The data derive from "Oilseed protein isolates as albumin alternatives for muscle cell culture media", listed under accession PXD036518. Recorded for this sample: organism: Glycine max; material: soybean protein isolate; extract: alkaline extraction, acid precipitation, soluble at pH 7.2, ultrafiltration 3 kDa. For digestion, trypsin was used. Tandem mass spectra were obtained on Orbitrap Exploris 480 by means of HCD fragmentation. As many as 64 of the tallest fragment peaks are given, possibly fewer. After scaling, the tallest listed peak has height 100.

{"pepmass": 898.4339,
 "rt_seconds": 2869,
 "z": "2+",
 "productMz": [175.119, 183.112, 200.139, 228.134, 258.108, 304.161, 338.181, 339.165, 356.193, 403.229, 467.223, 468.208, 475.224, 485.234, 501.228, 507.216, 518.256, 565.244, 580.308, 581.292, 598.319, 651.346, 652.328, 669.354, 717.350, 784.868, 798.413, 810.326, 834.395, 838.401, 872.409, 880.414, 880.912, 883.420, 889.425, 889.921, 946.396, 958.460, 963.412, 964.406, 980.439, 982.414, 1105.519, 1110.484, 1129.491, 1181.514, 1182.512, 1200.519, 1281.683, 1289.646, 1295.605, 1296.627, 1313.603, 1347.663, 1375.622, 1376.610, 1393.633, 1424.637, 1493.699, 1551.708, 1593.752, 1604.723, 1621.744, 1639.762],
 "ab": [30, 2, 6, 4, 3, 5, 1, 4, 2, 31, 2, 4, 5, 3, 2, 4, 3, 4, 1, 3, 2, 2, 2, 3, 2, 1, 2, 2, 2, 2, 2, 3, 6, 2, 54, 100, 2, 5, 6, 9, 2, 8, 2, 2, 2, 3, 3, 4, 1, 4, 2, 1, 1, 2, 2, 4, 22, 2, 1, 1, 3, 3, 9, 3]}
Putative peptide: QVQELAFPGSAQDVER plus a sodium ion in place of a proton (+21.982 Da), site not determined
Confidence: fairly high
Other contenders: n/a
Fragment annotation: 889.921 prec-NH3 2+, 889.425 prec-H2O 2+, 403.229 y3, 175.119 y1, 1393.633 b13, 1621.744 b15, 200.139 a2, 304.161 y2, 958.460 y9, 228.134 b2, 1289.646 y12, 507.216 b4, 339.165 b3-NH3, 1376.610 b13-NH3, 518.256 y4, 1604.723 b15-NH3, 1593.752 a15, 356.193 b3, 1375.622 b13-H2O, 834.395 y15 2+, 717.350 y6, 838.401 b7, 1105.519 y10, 501.228 y4-NH3, 338.181 b3-H2O, 784.868 y14 2+, 1551.708 y14-NH3